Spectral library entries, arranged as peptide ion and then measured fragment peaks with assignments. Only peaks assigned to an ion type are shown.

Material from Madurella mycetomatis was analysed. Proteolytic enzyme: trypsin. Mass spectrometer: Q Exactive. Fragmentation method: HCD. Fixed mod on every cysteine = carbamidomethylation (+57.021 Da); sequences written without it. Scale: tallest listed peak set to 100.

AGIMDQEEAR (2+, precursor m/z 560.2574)
• 158.0919; 11 y1-NH3
• 175.1192; 48 y1
• 216.0972; 9 int DQ-CO
• 219.0805; 6 int MD-CO
• 229.1300; 7 y2-NH3
• 242.1495; 22 b3
• 244.0931; 17 int DQ
• 246.1563; 47 y2
• 247.0748; 6 int MD
• 373.1356; 6 int DQE
• 375.1338; 13 int MDQ
• 375.2002; 21 y3
• 504.2429; 15 y4
• 615.2764; 23 y5-NH3
• 632.2964; 69 y5
• 747.3232; 97 y6
• 878.3624; 100 y7
• 991.4547; 9 y8
• 1048.4595; 10 y9
Conf.: near certain